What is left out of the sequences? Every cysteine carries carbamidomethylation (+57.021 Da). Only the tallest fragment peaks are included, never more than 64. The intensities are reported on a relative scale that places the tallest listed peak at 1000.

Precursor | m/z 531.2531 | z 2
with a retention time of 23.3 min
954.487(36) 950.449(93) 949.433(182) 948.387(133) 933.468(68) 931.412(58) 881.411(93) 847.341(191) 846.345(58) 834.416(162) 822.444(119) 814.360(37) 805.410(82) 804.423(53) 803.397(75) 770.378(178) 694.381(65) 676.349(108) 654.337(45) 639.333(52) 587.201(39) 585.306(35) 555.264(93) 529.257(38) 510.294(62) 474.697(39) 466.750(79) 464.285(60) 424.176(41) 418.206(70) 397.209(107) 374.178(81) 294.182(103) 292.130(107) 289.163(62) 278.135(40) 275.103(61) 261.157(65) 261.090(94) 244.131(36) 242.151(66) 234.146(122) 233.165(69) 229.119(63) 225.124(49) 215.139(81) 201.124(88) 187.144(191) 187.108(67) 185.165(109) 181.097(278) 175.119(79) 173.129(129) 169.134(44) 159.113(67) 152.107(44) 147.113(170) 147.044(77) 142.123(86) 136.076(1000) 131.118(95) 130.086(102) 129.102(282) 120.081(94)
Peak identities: 129.102 y1-18; 130.086 y1-17; 136.076 imm Y; 147.113 y1; 234.146 y2; 275.103 b2-17; 292.130 b2; 374.178 MEL internal; 397.209 y3; 510.294 y4; 639.333 y5; 770.378 y6; 881.411 y7-17
Possible identities:
#1 YQMELYSK (very high)
Mods: none
Elemental formula: C48H72N10O15S
Calculated monoisotopic mass: 1060.4899 Da
Mass error: +1.6 ppm
Matched intensity: 36%
Bonds covered: 6 of 7
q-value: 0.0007
Observed mass: 1060.492 Da
Order not fixed by the main ion series: Y1-Q2

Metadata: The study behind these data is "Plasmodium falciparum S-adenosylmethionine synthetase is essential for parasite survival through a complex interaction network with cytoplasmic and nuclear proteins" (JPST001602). The sample: organism: Plasmodium falciparum; strain: NF54; extract: streptavidin pull-down of biotinylated proteins; method: nanoLC-MS/MS Orbitrap Exploris 480 DDA positive mode. The digestion used trypsin. Fragmentation by HCD.